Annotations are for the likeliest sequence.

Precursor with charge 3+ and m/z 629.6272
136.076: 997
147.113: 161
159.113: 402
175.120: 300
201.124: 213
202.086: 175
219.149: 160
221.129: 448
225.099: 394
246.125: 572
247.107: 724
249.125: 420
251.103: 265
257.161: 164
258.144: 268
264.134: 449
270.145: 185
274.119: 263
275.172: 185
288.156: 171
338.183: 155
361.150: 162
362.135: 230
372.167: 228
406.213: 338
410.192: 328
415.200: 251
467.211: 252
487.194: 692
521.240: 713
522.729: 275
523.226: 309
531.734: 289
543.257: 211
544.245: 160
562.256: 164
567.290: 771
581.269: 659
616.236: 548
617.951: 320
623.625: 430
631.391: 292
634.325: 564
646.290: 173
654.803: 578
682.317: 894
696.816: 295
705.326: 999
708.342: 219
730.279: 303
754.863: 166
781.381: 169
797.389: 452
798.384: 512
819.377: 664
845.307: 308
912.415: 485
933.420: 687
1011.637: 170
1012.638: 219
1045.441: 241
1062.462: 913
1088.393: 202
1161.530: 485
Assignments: 175.12 [y1 +R], 338.18 [y2 +Y], 567.29 [y4 +TQ], 682.32 [y5 +D], 819.38 [y6 +H], 410.19 [y6++], 933.42 [y7 +N], 467.21 [y7++], 1062.46 [y8 +E], 531.73 [y8++], 1161.53 [y9 +V], 581.27 [y9++], 654.80 [y10++ +F], 705.33 [y11++ +T], 754.86 [y12++ +V], 798.38 [y13++ +S], 1045.44 [y8-NH3], 522.73 [y8-H2O++], 523.23 [y8-NH3++], 646.29 [y10-NH3++], 696.82 [y11-NH3++], 274.12 [b2-H2O], 361.15 [b3-H2O], 362.14 [b3-NH3], 562.26 [b5-NH3], 708.34 [b6-H2O], 264.13 [a2], 623.63 [prec-H2O+++], 201.12 [int VT], 221.13 [int TF-CO], 249.13 [int TF], 251.10 [int YS], 270.15 [int SVT-H2O], 288.16 [int SVT], 136.08 [immonium Y]
Leading candidate: QYSVTFVENHDTQYR, 0.99
Elemental formula: C83H119N23O28
Theoretical neutral mass: 1885.8595 Da
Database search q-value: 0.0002
From protein: Alpha amylase, catalytic domain protein (PBR_0328, D8DXX9)
Location: 292-306
Neutral mass: 1885.860 Da

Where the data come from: Material from Segatella baroniae B14 was analysed. Conditions of this sample: strain: B14; material: cells; medium: M2-B. The protein sample was treated with trypsin for digestion. Mass spectrometer: Q Exactive HF. Fragmentation method: HCD.